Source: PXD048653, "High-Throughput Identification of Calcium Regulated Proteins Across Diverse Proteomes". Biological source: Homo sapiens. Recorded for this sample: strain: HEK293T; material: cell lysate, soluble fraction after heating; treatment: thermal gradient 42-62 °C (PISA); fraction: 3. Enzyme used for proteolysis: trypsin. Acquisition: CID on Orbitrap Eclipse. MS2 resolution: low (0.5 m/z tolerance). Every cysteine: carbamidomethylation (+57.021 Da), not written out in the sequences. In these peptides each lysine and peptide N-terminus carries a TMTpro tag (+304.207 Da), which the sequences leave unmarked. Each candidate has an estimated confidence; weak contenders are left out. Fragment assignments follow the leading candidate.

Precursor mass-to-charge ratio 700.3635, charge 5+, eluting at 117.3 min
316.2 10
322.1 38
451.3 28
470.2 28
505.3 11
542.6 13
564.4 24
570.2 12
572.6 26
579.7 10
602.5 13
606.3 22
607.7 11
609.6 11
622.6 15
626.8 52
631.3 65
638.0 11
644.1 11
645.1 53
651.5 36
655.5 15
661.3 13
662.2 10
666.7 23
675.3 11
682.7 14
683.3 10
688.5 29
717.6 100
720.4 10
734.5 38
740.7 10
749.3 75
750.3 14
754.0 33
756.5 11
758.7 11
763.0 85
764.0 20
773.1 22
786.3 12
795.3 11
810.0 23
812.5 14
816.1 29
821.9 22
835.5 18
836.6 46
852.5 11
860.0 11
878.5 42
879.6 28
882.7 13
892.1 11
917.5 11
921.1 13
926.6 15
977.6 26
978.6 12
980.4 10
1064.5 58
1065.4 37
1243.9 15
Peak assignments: 322.1 is y2 +FR, 451.3 is y3 +E, 564.4 is y4 +L, 749.3 is y6 +GQ, 878.5 is y7 +E, 977.6 is y8 +V, 1064.5 is y9 +S, 651.5 is y14^3, 734.5 is y16^3 +HL, 773.1 is y17^3 +D, 505.3 is b2 +SL, 720.4 is b4 +TN, 835.5 is b5 +D, 717.6 is b13^3, 606.3 is b3 or y10^2, 675.3 is y5-17 or y11^2, 810.0 is b11^2 or y18-18^3, 750.3 is y6 isotope, 879.6 is y7 isotope, 978.6 is y8 isotope, 1065.4 is y9 isotope
Best match: SLTNDW[Dioxidation]EDHLAVKHFSVEGQLEFR - 85%
Modified residues: dioxidation on W6 | Formula: C144[13C]14H239N37[15N]4O48 | Precursor mass error: -1.7 ppm | Matched intensity: 44% | Residues whose order the peaks leave open: S1-L2, T3-N4, W6-E7, H9-L10, A11-K13, H14-F15, G19-Q20, F23-R24